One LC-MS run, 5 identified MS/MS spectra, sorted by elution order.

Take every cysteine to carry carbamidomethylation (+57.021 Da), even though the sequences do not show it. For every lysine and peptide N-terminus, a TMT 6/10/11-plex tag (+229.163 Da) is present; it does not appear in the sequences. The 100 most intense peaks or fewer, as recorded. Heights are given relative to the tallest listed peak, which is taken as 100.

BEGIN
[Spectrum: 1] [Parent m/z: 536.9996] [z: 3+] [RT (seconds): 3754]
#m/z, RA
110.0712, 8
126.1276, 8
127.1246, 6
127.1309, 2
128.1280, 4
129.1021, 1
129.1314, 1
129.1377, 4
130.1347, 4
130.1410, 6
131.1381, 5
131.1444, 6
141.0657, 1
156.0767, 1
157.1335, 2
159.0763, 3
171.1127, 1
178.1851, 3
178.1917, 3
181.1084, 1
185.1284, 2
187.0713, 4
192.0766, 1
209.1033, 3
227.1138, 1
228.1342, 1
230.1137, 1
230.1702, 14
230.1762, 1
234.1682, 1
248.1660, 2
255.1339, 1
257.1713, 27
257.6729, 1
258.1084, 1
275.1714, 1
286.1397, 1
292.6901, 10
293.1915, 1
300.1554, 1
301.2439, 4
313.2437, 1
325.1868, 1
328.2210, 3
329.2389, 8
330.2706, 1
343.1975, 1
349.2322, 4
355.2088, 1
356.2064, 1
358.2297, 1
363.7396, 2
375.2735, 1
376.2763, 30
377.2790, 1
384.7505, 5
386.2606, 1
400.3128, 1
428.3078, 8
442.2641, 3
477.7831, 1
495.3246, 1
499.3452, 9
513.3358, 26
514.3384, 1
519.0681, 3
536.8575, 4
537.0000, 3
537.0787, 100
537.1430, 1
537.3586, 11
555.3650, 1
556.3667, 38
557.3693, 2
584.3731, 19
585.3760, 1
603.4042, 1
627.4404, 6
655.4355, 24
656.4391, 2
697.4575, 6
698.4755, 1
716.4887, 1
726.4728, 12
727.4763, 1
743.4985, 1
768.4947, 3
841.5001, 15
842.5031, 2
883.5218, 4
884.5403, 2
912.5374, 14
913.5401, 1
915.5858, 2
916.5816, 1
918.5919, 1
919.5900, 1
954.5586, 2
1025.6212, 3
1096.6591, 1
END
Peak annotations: 376.28 [y1] | 513.34 [y2] | 257.17 [y2^2] | 584.37 [y3] | 292.69 [y3^2] | 697.46 [y4] | 349.23 [y4^2] | 912.54 [b8] | 1025.62 [b9] | 1096.66 [b10] | 495.32 [y2-H2O] | 884.54 [a8] | 537.00 [precursor^3] | 157.13 [int. LA-CO] | 171.11 [int. LG] | 181.11 [int. AH-CO] | 185.13 [int. LA] | 209.10 [int. AH] | 110.07 [imm. H] | 230.17 [whole tag] | 126.13 [reporter] | 127.12 [reporter] | 127.13 [reporter] | 128.13 [reporter] | 129.13 [reporter] | 129.14 [reporter] | 130.13 [reporter] | 130.14 [reporter] | 131.14 [reporter] | 131.14 [reporter] | 257.67 [y2^2+i] | 293.19 [y3^2+i] | 377.28 [y1+i] | 514.34 [y2+i] | 585.38 [y3+i] | 913.54 [b8+i]
Proposed peptide: ALGSLPSGLAHK
Confidence in the match: 95%
Chemical formula: C67[13C]8H127N17[15N]2O19
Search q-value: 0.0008

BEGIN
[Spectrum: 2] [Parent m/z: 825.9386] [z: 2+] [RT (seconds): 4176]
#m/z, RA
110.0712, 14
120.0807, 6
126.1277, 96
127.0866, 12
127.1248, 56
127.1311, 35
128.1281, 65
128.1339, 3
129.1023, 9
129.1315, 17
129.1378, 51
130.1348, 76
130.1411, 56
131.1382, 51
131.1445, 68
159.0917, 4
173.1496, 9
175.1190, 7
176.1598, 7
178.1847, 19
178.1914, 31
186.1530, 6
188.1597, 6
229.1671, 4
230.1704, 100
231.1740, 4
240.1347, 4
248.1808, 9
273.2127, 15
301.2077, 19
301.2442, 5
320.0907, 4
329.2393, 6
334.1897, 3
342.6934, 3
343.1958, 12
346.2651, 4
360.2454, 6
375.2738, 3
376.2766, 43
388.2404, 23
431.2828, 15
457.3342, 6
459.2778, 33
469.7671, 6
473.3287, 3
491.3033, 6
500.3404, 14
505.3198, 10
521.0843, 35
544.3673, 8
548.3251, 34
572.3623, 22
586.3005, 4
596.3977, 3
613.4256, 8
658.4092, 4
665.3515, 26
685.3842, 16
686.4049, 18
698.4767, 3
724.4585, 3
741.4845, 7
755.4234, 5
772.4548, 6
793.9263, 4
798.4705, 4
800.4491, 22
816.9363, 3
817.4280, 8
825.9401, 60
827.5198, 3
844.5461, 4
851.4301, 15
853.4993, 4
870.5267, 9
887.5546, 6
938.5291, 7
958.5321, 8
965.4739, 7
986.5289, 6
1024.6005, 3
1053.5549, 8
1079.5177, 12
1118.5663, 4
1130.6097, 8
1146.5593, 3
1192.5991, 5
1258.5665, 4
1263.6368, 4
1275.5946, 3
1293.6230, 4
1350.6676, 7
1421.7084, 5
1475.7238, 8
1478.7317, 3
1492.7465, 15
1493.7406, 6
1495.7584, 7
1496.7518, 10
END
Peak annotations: 376.28 [y1] | 505.32 [y2] | 665.35 [y3] | 851.43 [y4] | 965.47 [y5] | 1079.52 [y6] | 1192.60 [y7] | 1263.64 [y8] | 1350.67 [y9] | 301.21 [b1] | 388.24 [b2] | 459.28 [b3] | 572.36 [b4] | 686.40 [b5] | 800.45 [b6] | 986.53 [b7] | 1146.56 [b8] | 1275.59 [b9] | 1258.57 [b9-NH3] | 273.21 [a1] | 360.25 [a2] | 431.28 [a3] | 544.37 [a4] | 658.41 [a5] | 772.45 [a6] | 958.53 [a7] | 1118.57 [a8] | 816.94 [precursor-H2O^2] | 817.43 [precursor-NH3^2] | 825.94 [precursor^2] | 159.09 [imm. W] | 230.17 [whole tag] | 126.13 [reporter] | 127.12 [reporter] | 127.13 [reporter] | 128.13 [reporter] | 128.13 [reporter] | 129.13 [reporter] | 129.14 [reporter] | 130.13 [reporter] | 130.14 [reporter] | 131.14 [reporter] | 131.14 [reporter] | 231.17 [whole tag+i]
Proposed peptide: ASALNNWCEK
Confidence in the match: 99%
Chemical formula: C66[13C]8H117N17[15N]2O21S
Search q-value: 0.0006

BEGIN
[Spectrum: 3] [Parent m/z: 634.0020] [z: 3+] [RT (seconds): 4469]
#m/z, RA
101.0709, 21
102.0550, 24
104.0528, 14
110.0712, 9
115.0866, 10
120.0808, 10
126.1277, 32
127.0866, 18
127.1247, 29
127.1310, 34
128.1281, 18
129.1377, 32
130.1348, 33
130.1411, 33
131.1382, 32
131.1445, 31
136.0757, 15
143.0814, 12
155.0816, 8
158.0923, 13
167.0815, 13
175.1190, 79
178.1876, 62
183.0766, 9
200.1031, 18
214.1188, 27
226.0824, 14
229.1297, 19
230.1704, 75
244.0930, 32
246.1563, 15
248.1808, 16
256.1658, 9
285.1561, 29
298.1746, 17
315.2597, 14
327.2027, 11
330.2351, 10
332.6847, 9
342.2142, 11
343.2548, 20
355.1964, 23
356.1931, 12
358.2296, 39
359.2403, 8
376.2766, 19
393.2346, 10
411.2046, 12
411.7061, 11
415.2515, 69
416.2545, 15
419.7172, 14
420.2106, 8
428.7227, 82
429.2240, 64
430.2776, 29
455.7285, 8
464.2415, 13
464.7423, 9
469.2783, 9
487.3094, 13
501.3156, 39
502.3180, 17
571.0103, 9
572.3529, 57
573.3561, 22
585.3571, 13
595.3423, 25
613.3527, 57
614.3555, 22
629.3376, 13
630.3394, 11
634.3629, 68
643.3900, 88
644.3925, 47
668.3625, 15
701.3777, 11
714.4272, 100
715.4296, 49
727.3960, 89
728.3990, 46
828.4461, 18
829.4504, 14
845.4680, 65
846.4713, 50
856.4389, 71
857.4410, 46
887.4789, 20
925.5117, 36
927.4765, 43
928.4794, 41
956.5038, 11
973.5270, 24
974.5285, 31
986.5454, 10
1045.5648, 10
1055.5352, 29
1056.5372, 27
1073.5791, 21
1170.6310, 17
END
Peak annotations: 175.12 [y1] | 246.16 [y2] | 359.24 [y3] | 430.28 [y4] | 501.32 [y5] | 572.35 [y6] | 643.39 [y7] | 714.43 [y8] | 845.47 [y9] | 973.53 [y10] | 358.23 [b1] | 415.25 [b2] | 613.35 [b4] | 727.40 [b5] | 856.44 [b6] | 927.48 [b7] | 1055.54 [b8] | 158.09 [y1-NH3] | 229.13 [y2-NH3] | 342.21 [y3-NH3] | 828.45 [y9-NH3] | 956.50 [y10-NH3] | 595.34 [b4-H2O] | 330.24 [a1] | 585.36 [a4] | 115.09 [int. AA-CO] | 127.09 [int. GP-CO] | 143.08 [int. AA] | 155.08 [int. GP] | 200.10 [int. AQ] | 214.12 [int. AAA] | 226.08 [int. NE-H2O] | 244.09 [int. NE] | 256.17 [int. AAL] | 285.16 [int. AAAA] | 327.20 [int. AAAL] | 101.07 [imm. Q] | 102.06 [imm. E] | 104.05 [imm. M] | 230.17 [whole tag] | 126.13 [reporter] | 127.12 [reporter] | 127.13 [reporter] | 128.13 [reporter] | 129.14 [reporter] | 130.13 [reporter] | 130.14 [reporter] | 131.14 [reporter] | 131.14 [reporter] | 416.25 [b2+i] | 502.32 [y5+i] | 573.36 [y6+i] | 614.36 [b4+i] | 644.39 [y7+i] | 715.43 [y8+i] | 728.40 [b5+i] | 829.45 [y9-NH3+i] | 846.47 [y9+i] | 857.44 [b6+i] | 928.48 [b7+i] | 1056.54 [b8+i]
Proposed peptide: QGPTNEAQMAAAAALAR
Confidence in the match: 99%
Chemical formula: C76[13C]4H135N24[15N]O26S
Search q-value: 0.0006

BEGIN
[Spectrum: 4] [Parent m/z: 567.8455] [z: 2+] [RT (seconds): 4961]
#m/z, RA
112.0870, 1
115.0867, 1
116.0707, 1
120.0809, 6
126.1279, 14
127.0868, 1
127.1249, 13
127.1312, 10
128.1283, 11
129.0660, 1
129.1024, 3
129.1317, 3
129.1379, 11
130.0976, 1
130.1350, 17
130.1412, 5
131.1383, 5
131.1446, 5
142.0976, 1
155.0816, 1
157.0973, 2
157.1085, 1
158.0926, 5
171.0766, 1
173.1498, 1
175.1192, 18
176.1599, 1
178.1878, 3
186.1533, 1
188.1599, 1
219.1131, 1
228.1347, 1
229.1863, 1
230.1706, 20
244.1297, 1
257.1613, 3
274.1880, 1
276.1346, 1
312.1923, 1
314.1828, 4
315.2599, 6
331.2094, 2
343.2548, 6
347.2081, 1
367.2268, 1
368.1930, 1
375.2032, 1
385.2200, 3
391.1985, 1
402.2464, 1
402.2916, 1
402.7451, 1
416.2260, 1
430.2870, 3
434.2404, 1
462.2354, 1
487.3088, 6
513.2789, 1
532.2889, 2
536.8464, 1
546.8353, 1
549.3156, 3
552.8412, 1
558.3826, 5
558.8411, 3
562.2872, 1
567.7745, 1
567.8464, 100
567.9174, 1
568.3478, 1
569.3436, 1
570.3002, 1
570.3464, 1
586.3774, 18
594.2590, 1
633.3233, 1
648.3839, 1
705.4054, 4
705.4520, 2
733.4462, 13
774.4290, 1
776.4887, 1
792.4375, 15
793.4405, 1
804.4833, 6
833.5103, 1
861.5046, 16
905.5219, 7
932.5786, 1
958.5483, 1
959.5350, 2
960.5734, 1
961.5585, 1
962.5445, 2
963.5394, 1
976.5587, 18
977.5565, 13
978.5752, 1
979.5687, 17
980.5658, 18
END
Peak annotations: 175.12 [y1] | 274.19 [y2] | 331.21 [y3] | 402.25 [y4] | 549.32 [y5] | 648.38 [y6] | 705.41 [y7] | 792.44 [y8] | 343.25 [b1] | 430.29 [b2] | 487.31 [b3] | 586.38 [b4] | 733.45 [b5] | 804.48 [b6] | 861.50 [b7] | 960.57 [b8] | 157.11 [y1-H2O] | 158.09 [y1-NH3] | 257.16 [y2-NH3] | 314.18 [y3-NH3] | 385.22 [y4-NH3] | 532.29 [y5-NH3] | 774.43 [y8-H2O] | 315.26 [a1] | 402.29 [a2] | 558.38 [a4] | 705.45 [a5] | 776.49 [a6] | 833.51 [a7] | 932.58 [a8] | 558.84 [precursor-H2O^2] | 567.85 [precursor^2] | 129.07 [int. AG] | 129.10 [int. GV-CO] | 157.10 [int. GV] | 219.11 [int. FA] | 228.13 [int. AGV] | 244.13 [int. SGV] | 276.13 [int. FAG] | 375.20 [int. GVFA] | 391.20 [int. SGVF] | 112.09 [imm. R-NH3] | 120.08 [imm. F] | 230.17 [whole tag] | 126.13 [reporter] | 127.12 [reporter] | 127.13 [reporter] | 128.13 [reporter] | 129.13 [reporter] | 129.14 [reporter] | 130.14 [reporter] | 130.14 [reporter] | 131.14 [reporter] | 131.14 [reporter] | 568.35 [precursor^2+i] | 793.44 [y8+i]
Proposed peptide: LSGVFAGVR
Confidence in the match: 99%
Chemical formula: C49[13C]4H88N13[15N]O13
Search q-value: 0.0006

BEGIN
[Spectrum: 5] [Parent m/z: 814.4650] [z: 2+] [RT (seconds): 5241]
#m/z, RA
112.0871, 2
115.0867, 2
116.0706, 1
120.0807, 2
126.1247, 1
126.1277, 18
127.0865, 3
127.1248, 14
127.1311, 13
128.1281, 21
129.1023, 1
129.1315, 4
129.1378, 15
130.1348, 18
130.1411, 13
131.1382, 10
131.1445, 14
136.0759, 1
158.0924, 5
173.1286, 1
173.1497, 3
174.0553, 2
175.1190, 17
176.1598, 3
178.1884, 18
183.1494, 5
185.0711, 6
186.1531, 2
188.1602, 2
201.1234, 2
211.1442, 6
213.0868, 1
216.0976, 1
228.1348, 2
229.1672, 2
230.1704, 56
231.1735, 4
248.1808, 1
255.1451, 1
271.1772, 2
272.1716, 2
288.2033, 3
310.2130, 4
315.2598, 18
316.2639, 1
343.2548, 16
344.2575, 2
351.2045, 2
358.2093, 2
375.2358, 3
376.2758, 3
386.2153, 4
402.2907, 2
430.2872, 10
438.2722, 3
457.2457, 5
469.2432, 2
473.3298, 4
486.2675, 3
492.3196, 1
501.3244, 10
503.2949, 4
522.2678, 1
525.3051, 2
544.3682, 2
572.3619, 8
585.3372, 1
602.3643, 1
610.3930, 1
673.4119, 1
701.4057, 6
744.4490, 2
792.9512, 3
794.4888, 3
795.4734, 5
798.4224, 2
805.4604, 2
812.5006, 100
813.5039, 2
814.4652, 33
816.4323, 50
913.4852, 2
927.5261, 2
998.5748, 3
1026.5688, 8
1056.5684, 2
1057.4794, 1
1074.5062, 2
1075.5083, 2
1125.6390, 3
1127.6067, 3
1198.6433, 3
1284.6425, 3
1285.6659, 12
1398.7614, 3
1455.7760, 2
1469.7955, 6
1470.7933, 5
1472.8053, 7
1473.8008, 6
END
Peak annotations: 175.12 [y1] | 288.20 [y2] | 375.24 [y3] | 503.29 [y4] | 602.36 [y5] | 812.50 [y7] | 927.53 [y8] | 1056.57 [y9] | 1127.61 [y10] | 1198.64 [y11] | 1285.67 [y12] | 343.25 [b1] | 430.29 [b2] | 501.32 [b3] | 572.36 [b4] | 701.41 [b5] | 816.43 [b6] | 913.49 [b7] | 1026.57 [b8] | 1125.64 [b9] | 158.09 [y1-NH3] | 271.18 [y2-NH3] | 358.21 [y3-NH3] | 486.27 [y4-NH3] | 585.34 [y5-NH3] | 794.49 [y7-H2O] | 795.47 [y7-NH3] | 798.42 [b6-H2O] | 315.26 [a1] | 402.29 [a2] | 473.33 [a3] | 544.37 [a4] | 673.41 [a5] | 998.57 [a8] | 805.46 [precursor-H2O^2] | 814.47 [precursor^2] | 173.13 [int. SL-CO] | 183.15 [int. PL-CO] | 201.12 [int. SL] | 211.14 [int. PL] | 213.09 [int. DP] | 216.10 [int. QS] | 228.13 [int. VQ] | 310.21 [int. PLV] | 438.27 [int. PLVQ] | 525.31 [int. PLVQS] | 112.09 [imm. R-NH3] | 230.17 [whole tag] | 126.12 [reporter] | 126.13 [reporter] | 127.12 [reporter] | 127.13 [reporter] | 128.13 [reporter] | 129.13 [reporter] | 129.14 [reporter] | 130.13 [reporter] | 130.14 [reporter] | 131.14 [reporter] | 131.14 [reporter] | 231.17 [whole tag+i] | 316.26 [a1+i] | 344.26 [b1+i] | 813.50 [y7+i]
Proposed peptide: LSAAEDPLVQSLR
Confidence in the match: 99%
Chemical formula: C68[13C]4H123N18[15N]O23
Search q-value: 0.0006

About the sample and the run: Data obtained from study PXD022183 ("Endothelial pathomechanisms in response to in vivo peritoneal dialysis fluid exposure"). The sample was obtained from Homo sapiens. The study examines how exposure to conventional glucose-based peritoneal dialysis fluid changes the proteome of peritoneal vascular endothelium. Omental arterioles were micro-dissected from biopsies of children on peritoneal dialysis and of age-matched controls with normal renal function, then compared by TMT multiplexed proteomics; a parallel in vitro endothelial cell model tested dialysis fluid with and without alanyl-glutamine. The proteins underwent trypsin digestion. The peptide ions were fragmented by HCD; the mass spectrometer was Q Exactive.